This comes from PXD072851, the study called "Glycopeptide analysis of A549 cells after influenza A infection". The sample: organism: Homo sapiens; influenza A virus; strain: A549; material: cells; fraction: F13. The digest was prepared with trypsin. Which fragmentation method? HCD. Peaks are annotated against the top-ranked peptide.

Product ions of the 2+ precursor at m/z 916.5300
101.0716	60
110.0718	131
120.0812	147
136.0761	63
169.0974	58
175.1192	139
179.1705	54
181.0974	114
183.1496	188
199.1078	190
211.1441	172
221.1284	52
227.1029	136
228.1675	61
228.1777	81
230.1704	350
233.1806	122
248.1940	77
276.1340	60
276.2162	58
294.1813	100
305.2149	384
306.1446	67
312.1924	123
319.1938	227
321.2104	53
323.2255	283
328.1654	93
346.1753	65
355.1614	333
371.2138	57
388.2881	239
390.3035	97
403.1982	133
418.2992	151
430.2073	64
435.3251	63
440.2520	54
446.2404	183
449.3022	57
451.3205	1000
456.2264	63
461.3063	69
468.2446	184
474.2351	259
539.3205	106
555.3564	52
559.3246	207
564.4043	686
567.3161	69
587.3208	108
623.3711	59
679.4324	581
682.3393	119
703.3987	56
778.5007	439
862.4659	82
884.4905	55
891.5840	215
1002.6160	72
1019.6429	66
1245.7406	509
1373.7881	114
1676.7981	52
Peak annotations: y1 +K[+304.2071] = 451.3205 | y2 +L = 564.4043 | y3 +D = 679.4324 | y4 +V = 778.5007 | y5 +L = 891.5840 | y6 +Q = 1019.6429 | y8 +PE = 1245.7406 | y8(2+) = 623.3711 | y10 +GA = 1373.7881 | b2 +LP = 211.1441 | b3 +T = 312.1924 | b6 +FGA = 587.3208 | y6-NH3 = 1002.6160 | b3-H2O = 294.1813 | a2 = 183.1496 | a6 = 559.3246 | int. AP = 169.0974 | int. PT-H2O = 181.0974 | int. PT = 199.1078 | int. PE = 227.1029 | int. FGA = 276.1340 | int. TFG = 306.1446 | int. PTF-H2O = 328.1654 | int. PTF = 346.1753 | int. PEQ = 355.1614 | int. PTFG = 403.1982 | int. PEQL = 468.2446 | int. PTFGA = 474.2351 | int. PEQLV = 567.3161 | int. PEQLVD = 682.3393 | immonium Q = 101.0716 | immonium F = 120.0812 | tag ion = 305.2149
Leading candidate: LPTFGAPEQLVDLK[+304.2071]
Confidence in the match: 99%
Other contenders: none close
Chemical formula: C79[13C]7H139N17[15N]2O24; Mass error: +2.1 ppm; Intensity explained: 69%; Cleavages seen: 10 of 13; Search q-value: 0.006; From protein: E3 ubiquitin/ISG15 ligase TRIM25 (TRIM25, Q14258); Protein's organism: Homo sapiens; Measured neutral mass: 1831.045 Da; Residues whose order the peaks leave open: L1-P2, G5-A6, P7-E8